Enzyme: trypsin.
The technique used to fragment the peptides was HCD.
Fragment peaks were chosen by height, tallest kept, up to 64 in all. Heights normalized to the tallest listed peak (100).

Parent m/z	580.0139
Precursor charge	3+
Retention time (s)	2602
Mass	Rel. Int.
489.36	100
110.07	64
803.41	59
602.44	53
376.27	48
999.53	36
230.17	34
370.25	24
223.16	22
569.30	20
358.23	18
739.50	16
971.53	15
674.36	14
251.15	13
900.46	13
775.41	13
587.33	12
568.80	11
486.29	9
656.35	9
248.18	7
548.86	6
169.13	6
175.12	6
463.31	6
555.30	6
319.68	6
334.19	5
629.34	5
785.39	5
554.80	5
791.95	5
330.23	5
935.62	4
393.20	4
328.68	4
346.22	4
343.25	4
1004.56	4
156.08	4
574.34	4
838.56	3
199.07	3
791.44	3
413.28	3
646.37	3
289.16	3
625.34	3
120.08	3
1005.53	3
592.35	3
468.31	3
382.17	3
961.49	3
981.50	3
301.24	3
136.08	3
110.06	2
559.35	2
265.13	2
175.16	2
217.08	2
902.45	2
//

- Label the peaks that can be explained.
  H immonium (110.07); internal-SE-H2O (199.07); internal-SE (217.08); internal-HI-CO (223.16); cleaved tag (230.17); internal-HI (251.15); a1 (330.23); internal-PVH (334.19); b1 (358.23); y4 2+ (370.25); y1 (376.27); y6 2+ (468.31); b2 (486.29); y2 (489.36); b8 2+ (568.80); precursor-NH3 3+ (574.34); b3 (587.33); y3 (602.44); b9 2+ (625.34); a4 (646.37); b4-H2O (656.35); b4 (674.36); y4 (739.50); a5 (775.41); b5-H2O (785.39); b5 (803.41); y5 (838.56); b6 (900.46); y6 (935.62); a7 (971.53); b7 (999.53)

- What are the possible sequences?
  [+229.1629]-QQTSEPVHILK[+229.1629]
Confidence: high

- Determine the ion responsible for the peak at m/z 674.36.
  m/z 674.36 represents b4, namely the first 4 residues (QQTS), charge 1+.